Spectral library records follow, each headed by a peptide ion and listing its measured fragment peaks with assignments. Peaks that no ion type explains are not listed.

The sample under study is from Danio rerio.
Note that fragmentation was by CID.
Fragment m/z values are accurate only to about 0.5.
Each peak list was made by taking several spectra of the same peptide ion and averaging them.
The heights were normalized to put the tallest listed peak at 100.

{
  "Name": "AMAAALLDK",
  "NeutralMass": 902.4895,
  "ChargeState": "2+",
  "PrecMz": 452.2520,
  "mz": [701.40,702.40,630.40,559.40,203.00,175.00,631.40,488.40,443.20,375.20,345.20,560.40,274.00,529.20,416.20,642.40,262.00,643.40,489.40,357.20],
  "intensity": [100,44,25,22,18,15,11,9,8,8,8,7,7,6,6,6,5,3,3,3],
  "assignment": ["y7","y7 13C","y6","y5","b2","a2","y6 13C","y4","parent-H2O++","y3","b4","y5 13C","b3","b6","b5","b7","y2","b7 13C","y4 13C","y3-H2O"]
}
Conf.: 0.99

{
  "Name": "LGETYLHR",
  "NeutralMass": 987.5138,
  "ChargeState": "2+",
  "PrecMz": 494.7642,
  "mz": [485.80,689.40,425.40,588.40,438.20,312.20,401.20,589.40,690.40,175.00,814.60,426.40,875.40,818.40,409.80,345.20,294.20,171.00,815.40,300.20,659.40,546.20,876.60,383.20],
  "intensity": [100,53,53,53,42,34,24,24,19,19,15,11,11,11,10,9,9,8,8,8,8,8,7,7],
  "assignment": ["parent-H2O++","y5","y3","y4","y7++","y2","b4","y4 13C","y5 13C","y1","b7","y3 13C","y7","y6","y6++","y5++","y2-H2O","b2","b7 13C","b3","b6-H2O","b5-H2O","y7 13C","b4-H2O"]
}
Conf.: 0.99

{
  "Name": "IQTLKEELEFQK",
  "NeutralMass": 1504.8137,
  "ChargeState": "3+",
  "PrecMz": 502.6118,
  "mz": [633.00,496.80,582.40,551.40,242.20,697.00,225.20,922.60,526.00,664.60,552.40],
  "intensity": [100,89,10,10,10,9,5,3,3,3,2],
  "assignment": ["y10++","parent-H2O+++","y9++","y4","b2","y11++","b2-NH3","y7","y8++","y5","y4 13C"]
}
Conf.: 0.99